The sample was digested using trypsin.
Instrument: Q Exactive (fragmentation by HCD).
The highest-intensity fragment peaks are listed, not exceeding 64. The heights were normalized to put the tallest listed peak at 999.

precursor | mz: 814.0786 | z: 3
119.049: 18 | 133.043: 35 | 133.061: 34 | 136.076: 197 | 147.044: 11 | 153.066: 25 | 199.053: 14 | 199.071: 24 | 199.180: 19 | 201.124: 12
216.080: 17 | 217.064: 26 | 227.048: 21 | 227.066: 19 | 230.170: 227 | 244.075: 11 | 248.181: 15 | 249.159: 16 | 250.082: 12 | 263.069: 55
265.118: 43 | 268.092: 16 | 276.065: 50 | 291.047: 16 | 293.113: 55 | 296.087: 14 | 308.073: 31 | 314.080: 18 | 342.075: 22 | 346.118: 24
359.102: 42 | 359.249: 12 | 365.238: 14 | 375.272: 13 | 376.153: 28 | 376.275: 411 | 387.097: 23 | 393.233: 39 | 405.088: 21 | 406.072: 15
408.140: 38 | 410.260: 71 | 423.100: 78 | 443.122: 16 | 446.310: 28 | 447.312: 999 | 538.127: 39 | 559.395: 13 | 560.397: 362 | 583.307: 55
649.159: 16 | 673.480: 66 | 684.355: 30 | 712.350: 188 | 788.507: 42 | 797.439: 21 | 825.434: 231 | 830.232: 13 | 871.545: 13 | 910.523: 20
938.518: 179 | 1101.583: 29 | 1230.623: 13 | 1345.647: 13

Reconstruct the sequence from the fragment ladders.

The precursor at m/z 814.0786, charge 3+, has a neutral mass of 2439.214 Da.

Here is the y series, read from the C-terminus and starting from water plus a proton (19.018):
y1 376.275: +357.257 = K(+229.16)
y2 447.312: +71.037 = A
y3 560.397: +113.085 = L/I
y4 673.480: +113.083 = L/I
y5 788.507: +115.027 = D
End of the y ladder to MH+: 1651.71 = an open gap

b ladder, starting at 1.007 for a proton, read from the N-terminus:
b1 393.233: +392.226 = Y with the terminal +229.16
b2 583.307: +190.074 = W(+3.99)
b3 712.350: +129.043 = E
b4 825.434: +113.084 = L/I
b5 938.518: +113.084 = L/I
b6 1101.583: +163.065 = Y
b7 1230.623: +129.040 = E
b8 1345.647: +115.024 = D

Given the precursor mass, the b ion at 1345.647 and the y ion at 788.507 break bonds that are 307.07 apart: a gap that fits C(+57.02) + M(+15.99) (order open)

Sequence with mass gaps: (tmt)-YW(kyn)ELLYED{307.07}DLLAK(tmt). L = Leu or Ile.

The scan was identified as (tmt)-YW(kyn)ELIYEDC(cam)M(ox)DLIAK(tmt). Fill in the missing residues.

The gap of 307.07 is C(cam)M(ox), calculated 307.066.
Total: 2439.211 Da calculated, 2439.214 Da from the precursor.

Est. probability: 90%
Annotated peaks: 376.28 = y1 | 447.31 = y2 | 560.40 = y3 | 673.48 = y4 | 788.51 = y5 | 393.23 = b1 | 583.31 = b2 | 712.35 = b3 | 825.43 = b4 | 938.52 = b5 | 1101.58 = b6 | 1230.62 = b7 | 1345.65 = b8 | 359.25 = y1-17 | 871.55 = y6-64 | 365.24 = a1 | 684.36 = a3 | 797.44 = a4 | 910.52 = a5 | 263.07 = internal M(ox)D | 265.12 = internal YE-28 | 276.07 = internal DC(cam) | 293.11 = internal YE | 308.07 = internal C(cam)M(ox) | 376.15 = internal M(ox)DL | 408.14 = internal YED | 423.10 = internal DC(cam)M(ox) | 538.13 = internal DC(cam)M(ox)D | 133.04 = immonium C(cam) | 136.08 = immonium Y | 230.17 = whole tag